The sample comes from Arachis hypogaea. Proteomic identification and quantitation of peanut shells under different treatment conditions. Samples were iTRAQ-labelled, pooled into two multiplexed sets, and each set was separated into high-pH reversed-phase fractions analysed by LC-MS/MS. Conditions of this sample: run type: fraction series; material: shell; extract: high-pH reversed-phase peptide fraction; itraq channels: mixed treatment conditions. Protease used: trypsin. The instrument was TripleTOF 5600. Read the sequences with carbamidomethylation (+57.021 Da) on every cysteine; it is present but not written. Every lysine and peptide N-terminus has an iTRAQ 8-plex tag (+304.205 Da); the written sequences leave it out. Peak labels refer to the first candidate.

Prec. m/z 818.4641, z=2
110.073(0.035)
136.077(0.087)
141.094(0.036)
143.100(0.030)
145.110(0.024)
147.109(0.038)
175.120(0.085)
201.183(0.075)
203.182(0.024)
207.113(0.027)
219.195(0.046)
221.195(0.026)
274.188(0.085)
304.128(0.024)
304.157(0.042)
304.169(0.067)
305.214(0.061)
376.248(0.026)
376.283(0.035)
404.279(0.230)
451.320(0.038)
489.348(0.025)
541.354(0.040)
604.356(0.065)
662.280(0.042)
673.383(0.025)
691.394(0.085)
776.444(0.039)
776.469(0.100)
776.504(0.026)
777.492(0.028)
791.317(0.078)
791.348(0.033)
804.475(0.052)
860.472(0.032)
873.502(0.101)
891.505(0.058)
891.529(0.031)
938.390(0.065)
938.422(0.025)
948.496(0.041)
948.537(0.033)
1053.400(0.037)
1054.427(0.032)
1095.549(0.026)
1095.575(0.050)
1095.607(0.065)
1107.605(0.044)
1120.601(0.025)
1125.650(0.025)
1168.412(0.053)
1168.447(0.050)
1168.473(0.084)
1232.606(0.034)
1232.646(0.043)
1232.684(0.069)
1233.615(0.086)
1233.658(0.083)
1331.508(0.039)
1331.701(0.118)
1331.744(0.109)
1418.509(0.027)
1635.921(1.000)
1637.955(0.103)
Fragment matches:
* 175.120 = y1 +R
* 274.188 = y2 +V
* 776.469 = y6
* 891.505 = y7 +D
* 948.496 = y8 +G
* 1095.575 = y9 +F
* 1232.646 = y10 +H
* 404.279 = b1 +V
* 860.472 = b5
* 1120.601 = b7 +LF
* 376.283 = a1
* 1635.921 = precursor
* 110.073 = immonium H
* 305.214 = intact tag
Matches: {"VHFGDLFLEVR": "very strong"}
Modifications: only the fixed ones
Molecular formula: C70[13C]7H118N19[15N]O19
Calculated mass: 1634.9087 Da
Precursor mass error: +3.0 ppm
Intensity explained: 43%
Cleavages seen: 8 of 10
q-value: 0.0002
Precursor neutral mass: 1634.914 Da